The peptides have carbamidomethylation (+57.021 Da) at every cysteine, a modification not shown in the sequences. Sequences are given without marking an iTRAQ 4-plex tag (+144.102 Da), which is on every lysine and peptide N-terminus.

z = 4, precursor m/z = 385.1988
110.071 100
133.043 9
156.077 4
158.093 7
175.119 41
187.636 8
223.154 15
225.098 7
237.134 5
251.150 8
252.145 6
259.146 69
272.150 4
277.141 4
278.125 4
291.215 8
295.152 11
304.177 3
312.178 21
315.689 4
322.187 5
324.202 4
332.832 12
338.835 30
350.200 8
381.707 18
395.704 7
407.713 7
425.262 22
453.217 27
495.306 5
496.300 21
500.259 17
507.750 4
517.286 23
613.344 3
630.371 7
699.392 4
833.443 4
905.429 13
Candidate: RTDLCDHALHR, probability 0.99
Calculated mass: 1536.7701 Da
Precursor mass error: -2.6 ppm
Share of listed intensity explained: 74%
Bond coverage: 8 of 10
Protein's organism: Mus musculus
Peak labels:
y1: 175.119
y2: 312.178
y3: 425.262
y4: 496.300
b3: 517.286
b3 2+: 259.146
b4: 630.371
b4 2+: 315.689
b5 2+: 395.704
b6: 905.429
b6 2+: 453.217
y1-NH3: 158.093
y2-NH3: 295.152
b3-NH3: 500.259
b4-NH3: 613.344
internal-LH-CO: 223.154
internal-LH: 251.150
internal-HAL: 322.187
H immonium: 110.071
C(cam) immonium: 133.043

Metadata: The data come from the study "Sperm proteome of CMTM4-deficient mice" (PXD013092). Species sampled: Mus musculus. The sample: material: sperm; itraq mix: Cmtm4 knockout and wild type. Enzymatic digestion was performed using trypsin. The peptides were measured on Q Exactive.